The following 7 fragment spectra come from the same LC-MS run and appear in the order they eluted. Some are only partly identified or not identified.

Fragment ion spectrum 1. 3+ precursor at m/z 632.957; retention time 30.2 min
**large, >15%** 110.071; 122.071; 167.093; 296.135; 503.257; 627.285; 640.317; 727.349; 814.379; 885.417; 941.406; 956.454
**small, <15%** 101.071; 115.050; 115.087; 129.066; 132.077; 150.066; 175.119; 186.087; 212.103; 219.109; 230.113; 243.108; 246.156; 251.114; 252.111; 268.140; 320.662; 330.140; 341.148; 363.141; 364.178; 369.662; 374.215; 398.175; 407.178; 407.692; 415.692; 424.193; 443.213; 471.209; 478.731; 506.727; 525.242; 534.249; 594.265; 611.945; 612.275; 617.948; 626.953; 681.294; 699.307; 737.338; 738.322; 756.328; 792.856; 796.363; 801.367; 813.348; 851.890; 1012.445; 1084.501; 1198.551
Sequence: [Carbamidomethyl]-HTQTSSGGQAASSHEQAR (confidence 60%) or H[Carbamidomethyl]TQTSSGGQAASSHEQAR (confidence 30%)
The site of the modification is ambiguous.
What each peak is (first sequence): 175.119 [y1 +R]; 246.156 [y2 +A]; 374.215 [y3 +Q]; 503.257 [y4 +E]; 640.317 [y5 +H]; 320.662 [y5++]; 727.349 [y6 +S]; 364.178 [y6++]; 814.379 [y7 +S]; 407.692 [y7++]; 885.417 [y8 +A]; 443.213 [y8++]; 956.454 [y9 +A]; 478.731 [y9++]; 1198.551 [y12 +GGQ]; 737.338 [y15++ +TSS]; 801.367 [y16++ +Q]; 851.890 [y17++ +T]; 296.135 [b2 +[Carbamidomethyl]-HT]; 424.193 [b3 +Q]; 525.242 [b4 +T]; 612.275 [b5 +S]; 699.307 [b6 +S]; 756.328 [b7 +G]; 813.348 [b8 +G]; 407.178 [b8++]; 941.406 [b9 +Q]; 471.209 [b9++]; 1012.445 [b10 +A]; 506.727 [b10++]; 796.363 [y7-H2O]; 534.249 [y10-NH3++]; 792.856 [y16-NH3++]; 594.265 [b5-H2O]; 681.294 [b6-H2O]; 341.148 [b6-H2O++]; 738.322 [b7-H2O]; 369.662 [b7-H2O++]; 398.175 [b8-H2O++]; 167.093 [a1]; 268.140 [a2]; 626.953 [parent-H2O+++]; 627.285 [parent-NH3+++]; 115.050 [int(GG)]; 186.087 [int(GQ)]; 212.103 [int(TQ-H2O)]; 230.113 [int(TQ)]; 243.108 [int(GGQ)]; 330.140 [int(SGGQ)]; 101.071 [Imm-Q]; 110.071 [Imm-H]

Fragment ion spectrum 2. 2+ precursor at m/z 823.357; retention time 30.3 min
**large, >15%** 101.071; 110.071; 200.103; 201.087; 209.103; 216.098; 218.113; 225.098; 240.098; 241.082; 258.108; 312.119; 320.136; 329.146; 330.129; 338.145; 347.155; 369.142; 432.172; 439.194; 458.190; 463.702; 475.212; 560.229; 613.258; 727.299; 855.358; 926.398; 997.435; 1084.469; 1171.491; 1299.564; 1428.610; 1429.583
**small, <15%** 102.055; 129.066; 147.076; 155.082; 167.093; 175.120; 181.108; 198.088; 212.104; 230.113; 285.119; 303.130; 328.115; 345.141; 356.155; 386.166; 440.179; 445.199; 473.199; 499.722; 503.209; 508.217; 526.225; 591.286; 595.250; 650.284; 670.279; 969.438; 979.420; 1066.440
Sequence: HAETSSGGQAASSQEQA (confidence 99%)
Explained intensity: 83%
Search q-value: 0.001
What each peak is: 218.113 [y2 +QA]; 347.155 [y3 +E]; 475.212 [y4 +Q]; 209.103 [b2 +HA]; 338.145 [b3 +E]; 439.194 [b4 +T]; 526.225 [b5 +S]; 613.258 [b6 +S]; 670.279 [b7 +G]; 727.299 [b8 +G]; 855.358 [b9 +Q]; 926.398 [b10 +A]; 463.702 [b10++]; 997.435 [b11 +A]; 1084.469 [b12 +S]; 1171.491 [b13 +S]; 1299.564 [b14 +Q]; 650.284 [b14++]; 1428.610 [b15 +E]; 200.103 [y2-H2O]; 201.087 [y2-NH3]; 329.146 [y3-H2O]; 330.129 [y3-NH3]; 458.190 [y4-NH3]; 320.136 [b3-H2O]; 508.217 [b5-H2O]; 595.250 [b6-H2O]; 979.420 [b11-H2O]; 181.108 [a2]; 969.438 [a11]; 198.088 [int(SQ-H2O)]; 212.104 [int(AAS-H2O)]; 216.098 [int(SQ)]; 230.113 [int(AAS)]; 240.098 [int(QE-H2O)]; 258.108 [int(QE)]; 285.119 [int(SSQ-H2O)]; 303.130 [int(SSQ)]; 345.141 [int(SQE)]; 386.166 [int(QEQ)]; 432.172 [int(SSQE)]; 473.199 [int(SQEQ)]; 101.071 [Imm-Q]; 102.055 [Imm-E]; 110.071 [Imm-H]

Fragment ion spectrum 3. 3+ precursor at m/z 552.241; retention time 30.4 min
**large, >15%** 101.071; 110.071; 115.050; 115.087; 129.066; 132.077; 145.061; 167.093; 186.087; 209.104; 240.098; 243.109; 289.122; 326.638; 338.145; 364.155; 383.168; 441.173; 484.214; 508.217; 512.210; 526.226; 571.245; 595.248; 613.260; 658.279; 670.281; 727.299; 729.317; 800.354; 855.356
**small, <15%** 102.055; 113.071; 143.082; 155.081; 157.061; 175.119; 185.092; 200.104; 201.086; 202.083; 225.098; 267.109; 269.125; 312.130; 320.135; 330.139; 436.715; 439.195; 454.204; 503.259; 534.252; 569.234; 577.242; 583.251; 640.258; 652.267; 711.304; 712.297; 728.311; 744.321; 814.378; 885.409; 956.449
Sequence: HAETSSGGQAASSHEQA (confidence 99%)
Explained intensity: 73%
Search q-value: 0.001
What each peak is: 484.214 [y4]; 571.245 [y5 +S]; 658.279 [y6 +S]; 729.317 [y7 +A]; 800.354 [y8 +A]; 209.104 [b2 +HA]; 338.145 [b3 +E]; 439.195 [b4 +T]; 526.226 [b5 +S]; 613.260 [b6 +S]; 670.281 [b7 +G]; 727.299 [b8 +G]; 364.155 [b8++]; 855.356 [b9 +Q]; 200.104 [y2-H2O]; 201.086 [y2-NH3]; 711.304 [y7-H2O]; 712.297 [y7-NH3]; 320.135 [b3-H2O]; 508.217 [b5-H2O]; 595.248 [b6-H2O]; 652.267 [b7-H2O]; 326.638 [b7-H2O++]; 577.242 [b13-H2O++]; 115.050 [int(GG)]; 115.087 [int(AA-CO)]; 143.082 [int(AA)]; 145.061 [int(SG)]; 186.087 [int(GQ)]; 202.083 [int(SGG)]; 225.098 [int(SH)]; 243.109 [int(GGQ)]; 267.109 [int(HE)]; 312.130 [int(SSH)]; 330.139 [int(SGGQ)]; 383.168 [int(ASSH)]; 441.173 [int(SSHE)]; 101.071 [Imm-Q]; 102.055 [Imm-E]; 110.071 [Imm-H]

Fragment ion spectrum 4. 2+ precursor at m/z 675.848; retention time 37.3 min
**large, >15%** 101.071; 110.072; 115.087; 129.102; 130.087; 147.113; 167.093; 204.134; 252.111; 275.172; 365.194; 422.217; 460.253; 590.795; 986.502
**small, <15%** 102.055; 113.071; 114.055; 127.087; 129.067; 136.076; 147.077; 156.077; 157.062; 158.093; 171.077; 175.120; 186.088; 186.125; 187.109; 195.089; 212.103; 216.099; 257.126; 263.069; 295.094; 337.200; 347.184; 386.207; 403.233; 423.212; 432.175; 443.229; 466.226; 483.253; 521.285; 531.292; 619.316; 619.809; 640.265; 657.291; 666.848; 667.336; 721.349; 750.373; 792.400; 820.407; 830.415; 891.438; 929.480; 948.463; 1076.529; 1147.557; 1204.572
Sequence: LGH[Carbamidomethyl]GVNNAAGQAGK (confidence 65%) or [Carbamidomethyl]-LGHGVNNAAGQAGK (confidence 10%)
The site of the modification is ambiguous.
What each peak is (first sequence): 147.113 [y1 +K]; 204.134 [y2 +G]; 275.172 [y3 +A]; 403.233 [y4 +Q]; 460.253 [y5 +G]; 531.292 [y6 +A]; 830.415 [y9 +NNA]; 929.480 [y10 +V]; 986.502 [y11 +G]; 590.795 [y12++ +H[Carbamidomethyl]]; 619.316 [y13++ +G]; 365.194 [b3 +LGH[Carbamidomethyl]]; 422.217 [b4 +G]; 521.285 [b5 +V]; 820.407 [b8 +NNA]; 891.438 [b9 +A]; 948.463 [b10 +G]; 1076.529 [b11 +Q]; 1147.557 [b12 +A]; 1204.572 [b13 +G]; 129.102 [y1-H2O]; 130.087 [y1-NH3]; 186.125 [y2-H2O]; 187.109 [y2-NH3]; 386.207 [y4-NH3]; 443.229 [y5-NH3]; 347.184 [b3-H2O]; 466.226 [b10-NH3++]; 337.200 [a3]; 666.848 [parent-H2O++]; 667.336 [parent-NH3++]; 129.067 [int(AG)]; 158.093 [int(NA-CO)]; 186.088 [int(NA)]; 252.111 [int(GH[Carbamidomethyl])]; 257.126 [int(NAA)]; 101.071 [Imm-Q]; 110.072 [Imm-H]

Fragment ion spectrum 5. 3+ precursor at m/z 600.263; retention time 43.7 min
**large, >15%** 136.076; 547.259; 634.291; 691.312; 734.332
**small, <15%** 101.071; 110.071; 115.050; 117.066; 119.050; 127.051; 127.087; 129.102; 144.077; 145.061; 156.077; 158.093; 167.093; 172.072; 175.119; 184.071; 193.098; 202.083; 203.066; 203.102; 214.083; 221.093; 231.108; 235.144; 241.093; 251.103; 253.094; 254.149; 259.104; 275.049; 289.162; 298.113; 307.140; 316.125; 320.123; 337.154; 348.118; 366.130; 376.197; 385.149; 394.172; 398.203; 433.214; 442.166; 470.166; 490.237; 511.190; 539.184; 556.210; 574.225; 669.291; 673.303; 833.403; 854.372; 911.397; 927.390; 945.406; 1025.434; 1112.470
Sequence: [Carbamidomethyl]-GGSGGGGSISGGGYGSGGGSGGR (confidence 40%)
What each peak is: 175.119 [y1 +R]; 289.162 [y3 +GG]; 376.197 [y4 +S]; 433.214 [y5 +G]; 490.237 [y6 +G]; 547.259 [y7 +G]; 634.291 [y8 +S]; 691.312 [y9 +G]; 854.372 [y10 +Y]; 911.397 [y11 +G]; 1025.434 [y13 +GG]; 1112.470 [y14 +S]; 115.050 [b1 +[Carbamidomethyl]-G]; 172.072 [b2 +G]; 259.104 [b3 +S]; 316.125 [b4 +G]; 574.225 [b8]; 945.406 [b13]; 158.093 [y1-NH3]; 673.303 [y9-H2O]; 337.154 [y9-H2O++]; 241.093 [b3-H2O]; 298.113 [b4-H2O]; 556.210 [b8-H2O]; 669.291 [b9-H2O]; 927.390 [b13-H2O]; 144.077 [a2]; 231.108 [a3]; 117.066 [int(GS-CO)]; 127.051 [int(GS-H2O)]; 145.061 [int(GS)]; 184.071 [int(GSG-H2O)]; 193.098 [int(GY-CO)]; 202.083 [int(GSG)]; 221.093 [int(GY)]; 136.076 [Imm-Y]

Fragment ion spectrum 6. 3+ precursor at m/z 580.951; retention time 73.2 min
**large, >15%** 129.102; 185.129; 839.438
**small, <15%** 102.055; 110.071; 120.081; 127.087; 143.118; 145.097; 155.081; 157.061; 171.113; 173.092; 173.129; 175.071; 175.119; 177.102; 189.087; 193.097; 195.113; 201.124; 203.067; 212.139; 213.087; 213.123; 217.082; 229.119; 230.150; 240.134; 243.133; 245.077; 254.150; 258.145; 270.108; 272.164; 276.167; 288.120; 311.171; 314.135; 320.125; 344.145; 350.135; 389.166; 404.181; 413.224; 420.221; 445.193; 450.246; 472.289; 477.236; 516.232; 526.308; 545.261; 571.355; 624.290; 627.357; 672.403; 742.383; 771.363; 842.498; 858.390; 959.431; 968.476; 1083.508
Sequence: [Carbamidomethyl]-VTATDLDEPDTLHTR (confidence 70%)
What each peak is: 175.119 [y1 +R]; 276.167 [y2 +T]; 413.224 [y3 +H]; 526.308 [y4 +L]; 627.357 [y5 +T]; 742.383 [y6 +D]; 839.438 [y7 +P]; 420.221 [y7++]; 968.476 [y8 +E]; 1083.508 [y9 +D]; 258.145 [b2 +[Carbamidomethyl]-VT]; 545.261 [b5 +ATD]; 240.134 [b2-H2O]; 311.171 [b3-H2O]; 129.102 [a1]; 230.150 [a2]; 145.097 [int(TA-CO)]; 155.081 [int(TA-H2O)]; 173.092 [int(TA)]; 189.087 [int(TD-CO)]; 201.124 [int(DL-CO)]; 213.087 [int(PD)]; 217.082 [int(TD)]; 229.119 [int(DL)]; 245.077 [int(DE)]; 270.108 [int(ATD-H2O)]; 288.120 [int(ATD)]; 314.135 [int(PDT)]; 344.145 [int(DLD)]; 389.166 [int(TATD)]; 445.193 [int(TDLD)]; 102.055 [Imm-E]; 110.071 [Imm-H]

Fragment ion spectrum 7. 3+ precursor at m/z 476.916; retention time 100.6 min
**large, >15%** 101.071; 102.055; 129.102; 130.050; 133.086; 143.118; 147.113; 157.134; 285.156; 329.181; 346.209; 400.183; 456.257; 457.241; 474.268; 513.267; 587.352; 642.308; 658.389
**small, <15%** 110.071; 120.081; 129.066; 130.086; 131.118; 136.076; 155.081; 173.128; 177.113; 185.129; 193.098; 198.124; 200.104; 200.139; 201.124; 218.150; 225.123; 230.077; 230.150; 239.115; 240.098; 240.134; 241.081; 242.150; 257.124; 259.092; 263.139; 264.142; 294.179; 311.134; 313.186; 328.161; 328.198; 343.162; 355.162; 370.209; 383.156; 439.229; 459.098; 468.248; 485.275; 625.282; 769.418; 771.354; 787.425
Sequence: [Carbamidomethyl]-LNDLEEALQQAK (confidence 75%)
What each peak is: 147.113 [y1 +K]; 218.150 [y2 +A]; 346.209 [y3 +Q]; 474.268 [y4 +Q]; 587.352 [y5 +L]; 294.179 [y5++]; 658.389 [y6 +A]; 787.425 [y7 +E]; 285.156 [b2 +[Carbamidomethyl]-LN]; 400.183 [b3 +D]; 513.267 [b4 +L]; 642.308 [b5 +E]; 771.354 [b6 +E]; 129.102 [y1-H2O]; 130.086 [y1-NH3]; 200.139 [y2-H2O]; 201.124 [y2-NH3]; 328.198 [y3-H2O]; 329.181 [y3-NH3]; 456.257 [y4-H2O]; 457.241 [y4-NH3]; 769.418 [y7-H2O]; 383.156 [b3-NH3]; 625.282 [b5-NH3]; 143.118 [a1]; 485.275 [a4]; 157.134 [int(AL-CO)]; 185.129 [int(AL)]; 200.104 [int(QA)]; 230.077 [int(ND)]; 241.081 [int(EE-H2O)]; 242.150 [int(LQ)]; 257.124 [int(QQ)]; 259.092 [int(EE)]; 313.186 [int(ALQ)]; 328.161 [int(QQA)]; 343.162 [int(NDL)]; 370.209 [int(LQQ)]; 101.071 [Imm-Q]; 102.055 [Imm-E]

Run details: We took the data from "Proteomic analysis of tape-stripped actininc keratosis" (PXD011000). The sample material stems from Homo sapiens. Sample details: material: skin stratum corneum (tape strip); clinical group: normal skin. The proteins underwent trypsin digestion. Fragmentation: HCD; instrument: Q Exactive.